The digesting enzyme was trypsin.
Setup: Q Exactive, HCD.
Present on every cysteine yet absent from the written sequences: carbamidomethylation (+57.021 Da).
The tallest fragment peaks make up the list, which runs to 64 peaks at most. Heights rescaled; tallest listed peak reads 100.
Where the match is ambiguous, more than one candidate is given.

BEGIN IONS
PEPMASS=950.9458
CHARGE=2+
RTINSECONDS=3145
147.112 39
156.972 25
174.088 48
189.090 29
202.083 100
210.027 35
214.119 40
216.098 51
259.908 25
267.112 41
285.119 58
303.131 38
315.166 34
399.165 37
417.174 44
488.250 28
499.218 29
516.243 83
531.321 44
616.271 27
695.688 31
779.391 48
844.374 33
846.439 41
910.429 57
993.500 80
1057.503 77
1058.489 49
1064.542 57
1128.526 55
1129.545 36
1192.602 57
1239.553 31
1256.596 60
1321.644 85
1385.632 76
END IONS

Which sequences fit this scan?
NSTNVEQAFMTM[Oxidation]AAEIK
Confidence: strong, 95%

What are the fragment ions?
202.083 b2 | 1321.644 y12-64 | 516.243 b5 | 993.500 y9-64 | 1057.503 y9 | 1385.632 y12 | 1256.596 y11 | 285.119 b3-18 | 1064.542 y10-64 | 910.429 y8 | 1192.602 y11-64 | 1128.526 y10 | 216.098 internal TN | 174.088 a2 | 779.391 y7 | 417.174 b4 | 531.321 y5 | 846.439 y8-64 | 214.119 internal NV | 147.112 y1 | 303.131 b3 | 399.165 b4-18 | 315.166 internal TNV | 844.374 b8 | 1239.553 y11-17 | 499.218 b5-17

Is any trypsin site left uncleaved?
No missed sites.

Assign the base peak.
m/z 202.083 is identified as b2, representing the first 2 residues (NS), charge 1+.

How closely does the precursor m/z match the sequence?
With a calculated m/z of 950.9426, the error comes to +3.4 ppm.